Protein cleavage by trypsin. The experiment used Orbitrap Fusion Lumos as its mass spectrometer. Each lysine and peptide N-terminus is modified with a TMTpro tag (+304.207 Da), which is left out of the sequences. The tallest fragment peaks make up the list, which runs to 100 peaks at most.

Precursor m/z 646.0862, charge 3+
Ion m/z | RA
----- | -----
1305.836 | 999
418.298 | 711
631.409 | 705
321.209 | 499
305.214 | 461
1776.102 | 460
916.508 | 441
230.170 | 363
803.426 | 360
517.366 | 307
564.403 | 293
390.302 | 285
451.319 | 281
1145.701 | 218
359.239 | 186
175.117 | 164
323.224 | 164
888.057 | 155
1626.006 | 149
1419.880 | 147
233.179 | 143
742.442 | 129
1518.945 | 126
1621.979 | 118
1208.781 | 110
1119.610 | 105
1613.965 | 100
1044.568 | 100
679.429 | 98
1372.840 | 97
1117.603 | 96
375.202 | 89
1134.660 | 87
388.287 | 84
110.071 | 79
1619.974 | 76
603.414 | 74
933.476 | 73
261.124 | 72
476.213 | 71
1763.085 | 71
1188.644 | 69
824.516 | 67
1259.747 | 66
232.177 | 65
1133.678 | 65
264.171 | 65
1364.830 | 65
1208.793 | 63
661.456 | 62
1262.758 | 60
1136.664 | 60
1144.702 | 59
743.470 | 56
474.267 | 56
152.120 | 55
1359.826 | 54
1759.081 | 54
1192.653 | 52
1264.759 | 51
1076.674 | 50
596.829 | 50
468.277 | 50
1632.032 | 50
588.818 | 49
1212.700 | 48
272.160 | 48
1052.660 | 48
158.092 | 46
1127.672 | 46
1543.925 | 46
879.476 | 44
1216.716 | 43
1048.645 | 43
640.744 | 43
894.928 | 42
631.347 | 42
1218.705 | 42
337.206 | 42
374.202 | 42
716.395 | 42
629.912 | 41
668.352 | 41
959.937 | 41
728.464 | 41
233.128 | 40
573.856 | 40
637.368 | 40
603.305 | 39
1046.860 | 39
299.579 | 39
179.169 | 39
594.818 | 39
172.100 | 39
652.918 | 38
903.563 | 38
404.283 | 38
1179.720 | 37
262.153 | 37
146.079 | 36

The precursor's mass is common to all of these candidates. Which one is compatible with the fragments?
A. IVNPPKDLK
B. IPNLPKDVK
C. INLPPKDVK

Candidate A: IVNPPKDLK.

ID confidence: 99%
Peak annotations: 1305.836 [y(6)] | 418.298 [b(1)] | 631.409 [b(3)] | 305.214 [tag ion] | 517.366 [b(2)] | 564.403 [y(2)] | 390.302 [a(1)] | 451.319 [y(1)] | 1419.880 [y(7)] | 742.442 [int(PPKD)] | 1518.945 [y(8)] | 1208.781 [y(5)] | 679.429 [y(3)] | 1372.840 [b(7)] | 603.414 [a(3)] | 743.470 [b(8)²⁺] | 728.464 [b(4)]